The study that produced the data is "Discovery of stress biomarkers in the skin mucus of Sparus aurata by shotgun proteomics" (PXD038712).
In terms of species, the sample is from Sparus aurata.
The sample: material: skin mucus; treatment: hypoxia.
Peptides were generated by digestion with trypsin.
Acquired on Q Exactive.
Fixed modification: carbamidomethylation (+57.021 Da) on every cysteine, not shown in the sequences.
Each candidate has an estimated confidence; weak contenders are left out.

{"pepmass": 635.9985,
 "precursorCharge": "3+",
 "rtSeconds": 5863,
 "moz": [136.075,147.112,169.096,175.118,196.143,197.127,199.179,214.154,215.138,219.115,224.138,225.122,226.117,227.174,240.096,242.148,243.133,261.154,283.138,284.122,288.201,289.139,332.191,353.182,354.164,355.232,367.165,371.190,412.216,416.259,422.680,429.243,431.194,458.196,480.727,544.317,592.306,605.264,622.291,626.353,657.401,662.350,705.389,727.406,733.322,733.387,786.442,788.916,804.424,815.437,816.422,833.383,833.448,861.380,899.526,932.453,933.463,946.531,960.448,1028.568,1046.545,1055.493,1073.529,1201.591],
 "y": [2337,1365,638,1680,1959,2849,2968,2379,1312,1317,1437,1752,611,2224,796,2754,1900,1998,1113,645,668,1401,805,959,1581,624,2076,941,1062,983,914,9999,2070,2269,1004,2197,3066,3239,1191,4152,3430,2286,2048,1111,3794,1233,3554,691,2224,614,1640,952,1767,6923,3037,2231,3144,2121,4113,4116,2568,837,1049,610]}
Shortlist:
1. ARDDFQQVIQLYPANK | 99%
Elemental formula: C85H132N24O26 | Error: -0.4 ppm | Explained intensity: 50% | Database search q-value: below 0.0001 | Protein: peptidylprolyl isomerase (FKBP4, A0A671VNT5) | Taxon: Sparus aurata | Observed mass: 1904.974 Da
Interpreted peaks: 136.075 is imm Y, 147.112 is y1, 169.096 is internal PA, 261.154 is y2, 283.138 is internal PAN, 332.191 is y3, 355.232 is internal IQL, 367.165 is b6^2, 412.216 is y4-NH3, 422.680 is b7-NH3^2, 429.243 is y4, 431.194 is b7^2, 458.196 is b4, 480.727 is b8^2, 592.306 is y5, 605.264 is b5, 705.389 is y6, 733.322 is b6, 816.422 is y7-NH3, 833.383 is a7, 833.448 is y7, 861.380 is b7, 932.453 is a8, 946.531 is y8, 960.448 is b8, 1028.568 is y9-NH3, 1073.529 is b9, 1201.591 is b10
Probable second peptide in the scan: QLELELQQLR/2 at m/z 635.36, with 175.118 is y1, 242.148 is b2, 288.201 is y2, 371.190 is b3, 416.259 is y3, 544.317 is y4, 657.401 is y5, 786.442 is y6, 899.526 is y7